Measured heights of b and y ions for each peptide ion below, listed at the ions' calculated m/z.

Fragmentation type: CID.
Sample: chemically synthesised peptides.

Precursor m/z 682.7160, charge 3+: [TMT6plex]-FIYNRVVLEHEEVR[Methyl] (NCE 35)
288.203; 0.23 "y2" | 342.177; 0.02 "y5^2+" | 377.239; 0.04 "b1" |
417.246; 0.05 "y3" | 462.269; 0.11 "b5^2+" | 463.241; 0.01 "y7^2+" |
490.323; 0.07 "b2" | 511.803; 0.03 "b6^2+" | 512.775; 0.01 "y8^2+" |
546.288; 0.04 "y4" | 561.337; 0.06 "b7^2+" | 617.879; 0.08 "b8^2+" |
640.359; 0.03 "y10^2+" | 653.386; 0.06 "b3" | 697.381; 0.02 "y11^2+" |
750.930; 0.17 "b10^2+" | 767.429; 0.02 "b4" | 778.913; 0.06 "y12^2+" |
812.390; 0.05 "y6" | 815.451; 0.30 "b11^2+" | 835.455; 0.08 "y13^2+" |
879.972; 1.00 "b12^2+" | 925.474; 0.06 "y7" | 929.507; 0.14 "b13^2+" |
1024.542; 0.04 "y8" | 1121.667; 0.02 "b7" | 1123.611; 0.03 "y9" |
1234.751; 0.02 "b8" | 1363.794; 0.04 "b9"

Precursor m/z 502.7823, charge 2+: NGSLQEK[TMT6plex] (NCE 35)
172.072; 0.07 "b2" | 259.104; 0.17 "b3" | 372.188; 0.18 "b4" |
373.734; 0.15 "y4^2+" | 376.276; 0.91 "y1" | 417.250; 0.16 "y5^2+" |
445.761; 0.18 "y6^2+" | 505.318; 0.01 "y2" | 629.289; 0.19 "b6" |
633.377; 1.00 "y3" | 746.461; 0.37 "y4" | 833.493; 0.06 "y5"

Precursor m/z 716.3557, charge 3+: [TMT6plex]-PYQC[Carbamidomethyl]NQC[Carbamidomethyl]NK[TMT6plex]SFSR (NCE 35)
248.629; 0.16 "y4^2+" | 427.258; 0.11 "y5^2+" | 484.280; 0.21 "y6^2+" |
490.286; 0.16 "b2" | 496.251; 0.16 "y4" | 564.295; 0.16 "y7^2+" |
618.345; 0.32 "b3" | 628.324; 0.11 "y8^2+" | 685.346; 1.00 "y9^2+" |
765.361; 0.16 "y10^2+" | 778.376; 0.16 "b4" | 826.408; 0.21 "b9^2+" |
829.390; 0.16 "y11^2+" | 869.924; 0.11 "b10^2+" | 892.418; 0.11 "b5" |
910.922; 0.32 "y12^2+" | 943.458; 0.11 "b11^2+" | 986.974; 0.79 "b12^2+" |
1020.477; 0.05 "b6" | 1127.583; 0.05 "y7"

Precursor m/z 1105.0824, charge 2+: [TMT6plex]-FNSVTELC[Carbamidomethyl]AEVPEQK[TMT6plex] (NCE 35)
376.276; 0.05 "y1" | 377.239; 0.03 "b1" | 491.282; 0.05 "b2" |
504.334; 0.13 "y2" | 578.314; 0.08 "b3" | 633.377; 0.02 "y3" |
677.382; 0.13 "b4" | 730.430; 1.00 "y4" | 778.430; 0.08 "b5" |
829.498; 0.22 "y5" | 907.472; 0.30 "b6" | 958.541; 0.10 "y6" |
1020.556; 0.25 "b7" | 1029.578; 0.13 "y7" | 1180.587; 0.14 "b8" |
1189.608; 0.20 "y8" | 1251.624; 0.11 "b9" | 1302.693; 0.14 "y9" |
1380.667; 0.41 "b10" | 1431.735; 0.05 "y10" | 1479.735; 0.53 "b11" |
1532.783; 0.15 "y11" | 1631.851; 0.02 "y12" | 1705.830; 0.03 "b13" |
1718.883; 0.02 "y13" | 1832.926; 0.03 "y14" | 1833.889; 0.04 "b14"

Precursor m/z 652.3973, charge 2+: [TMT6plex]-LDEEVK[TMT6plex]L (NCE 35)
343.254; 0.14 "b1" | 359.239; 0.24 "y4^2+" | 458.281; 0.54 "b2" |
481.274; 0.02 "y6^2+" | 489.360; 0.22 "y2" | 586.850; 1.00 "b6^2+" |
587.324; 0.49 "b3" | 588.428; 0.29 "y3" | 716.366; 0.25 "b4" |
717.471; 0.24 "y4" | 815.435; 0.15 "b5" | 846.513; 0.49 "y5" |
961.540; 0.24 "y6"

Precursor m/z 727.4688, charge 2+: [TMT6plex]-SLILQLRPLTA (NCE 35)
317.202; 0.18 "b1" | 399.745; 0.02 "y7^2+" | 401.239; 0.11 "y4" |
430.286; 0.38 "b2" | 527.353; 0.95 "b7^2+" | 543.370; 0.50 "b3" |
557.341; 0.16 "y5" | 569.371; 0.08 "y10^2+" | 575.879; 0.07 "b8^2+" |
632.421; 0.30 "b9^2+" | 656.454; 0.40 "b4" | 670.425; 0.30 "y6" |
682.945; 1.00 "b10^2+" | 784.513; 0.36 "b5" | 798.483; 0.26 "y7" |
897.597; 0.23 "b6" | 911.567; 0.49 "y8" | 1024.651; 0.31 "y9" |
1053.698; 0.14 "b7" | 1137.735; 0.21 "y10" | 1263.835; 0.03 "b9"

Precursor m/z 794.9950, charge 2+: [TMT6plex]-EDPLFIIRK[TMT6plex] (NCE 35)
359.213; 0.06 "b1" | 376.276; 0.07 "y1" | 474.240; 0.44 "b2" |
532.377; 0.01 "y2" | 558.379; 1.00 "y7^2+" | 607.361; 0.03 "b8^2+" |
615.892; 0.11 "y8^2+" | 645.461; 0.02 "y3" | 684.377; 0.02 "b4" |
758.545; 0.06 "y4" | 831.445; 0.02 "b5" | 905.613; 0.03 "y5" |
944.529; 0.02 "b6" | 1057.613; 0.02 "b7" | 1115.750; 0.55 "y7" |
1213.714; 0.04 "b8" | 1230.777; 0.03 "y8"

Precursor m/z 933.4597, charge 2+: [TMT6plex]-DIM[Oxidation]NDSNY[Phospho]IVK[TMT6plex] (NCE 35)
345.197; 0.24 "b1" | 376.276; 0.39 "y1" | 458.281; 0.23 "b2" |
475.344; 0.09 "y2" | 588.428; 0.13 "y3" | 605.317; 0.08 "b3" |
719.360; 0.07 "b4" | 831.458; 0.07 "y4" | 834.386; 0.59 "b5" |
945.501; 0.07 "y5" | 1032.533; 1.00 "y6" | 1035.461; 0.05 "b7" |
1147.560; 0.12 "y7" | 1261.603; 0.13 "y8" | 1278.491; 0.05 "b8" |
1391.575; 0.09 "b9" | 1408.638; 0.10 "y9" | 1490.644; 0.18 "b10" |
1521.722; 0.08 "y10"

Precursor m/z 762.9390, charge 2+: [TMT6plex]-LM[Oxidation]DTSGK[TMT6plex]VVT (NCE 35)
343.254; 0.10 "b1" | 604.341; 0.05 "b7^2+" | 605.317; 0.45 "b3" |
653.876; 0.55 "b8^2+" | 675.460; 0.05 "y4" | 703.410; 1.00 "b9^2+" |
819.514; 0.05 "y6" | 920.561; 0.45 "y7" | 1035.588; 0.05 "y8" |
1182.624; 0.05 "y9"

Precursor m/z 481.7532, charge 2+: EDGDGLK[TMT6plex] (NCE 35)
245.077; 0.02 "b2" | 302.098; 0.01 "b3" | 331.208; 0.03 "y4^2+" |
359.718; 0.02 "y5^2+" | 376.276; 1.00 "y1" | 417.125; 0.04 "b4" |
474.147; 0.50 "b5" | 489.360; 0.08 "y2" | 546.381; 0.14 "y3" |
587.231; 0.15 "b6" | 661.408; 0.02 "y4" | 718.430; 0.05 "y5"

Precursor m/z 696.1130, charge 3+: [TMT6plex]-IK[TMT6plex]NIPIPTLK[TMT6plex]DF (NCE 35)
343.254; 0.02 "b1" | 350.760; 0.04 "b2^2+" | 407.781; 0.38 "b3^2+" |
464.323; 0.75 "b4^2+" | 475.281; 0.20 "y6^2+" | 512.850; 0.19 "b5^2+" |
569.392; 1.00 "b6^2+" | 580.350; 0.01 "y8^2+" | 617.918; 0.02 "b7^2+" |
638.371; 0.06 "y3" | 668.442; 0.03 "b8^2+" | 724.984; 0.02 "b9^2+" |
751.455; 0.07 "y4" | 814.555; 0.04 "b3" | 852.503; 0.05 "y5" |
872.542; 0.05 "y11^2+" | 927.639; 0.11 "b4" | 949.556; 0.72 "y6" |
1062.640; 0.03 "y7" | 1137.776; 0.12 "b6" | 1159.692; 0.32 "y8"

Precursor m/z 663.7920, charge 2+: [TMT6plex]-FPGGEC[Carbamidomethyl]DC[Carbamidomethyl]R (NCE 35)
335.150; 0.67 "y2" | 377.239; 0.31 "b1" | 474.291; 0.01 "b2" |
475.676; 0.02 "y8^2+" | 531.313; 0.02 "b3" | 588.334; 0.03 "b4" |
610.207; 0.08 "y4" | 717.377; 0.12 "b5" | 796.271; 0.02 "y6" |
853.293; 0.04 "y7" | 877.408; 0.04 "b6" | 950.345; 0.83 "y8" |
992.435; 1.00 "b7" | 1152.465; 0.03 "b8"

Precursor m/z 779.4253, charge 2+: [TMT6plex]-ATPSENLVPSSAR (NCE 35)
301.207; 0.25 "b1" | 333.188; 0.01 "y3" | 402.255; 0.38 "b2" |
420.220; 0.02 "y4" | 499.308; 0.04 "b3" | 517.273; 0.63 "y5" |
578.801; 0.02 "y11^2+" | 586.340; 0.04 "b4" | 616.341; 0.14 "y6" |
629.325; 0.02 "y12^2+" | 715.382; 0.21 "b5" | 729.425; 0.07 "y7" |
829.425; 0.15 "b6" | 843.468; 0.29 "y8" | 942.509; 0.35 "b7" |
972.511; 0.05 "y9" | 1041.578; 0.79 "b8" | 1059.543; 0.06 "y10" |
1138.631; 0.03 "b9" | 1156.596; 1.00 "y11" | 1225.663; 0.01 "b10" |
1257.643; 0.27 "y12" | 1312.695; 0.02 "b11" | 1383.732; 0.07 "b12"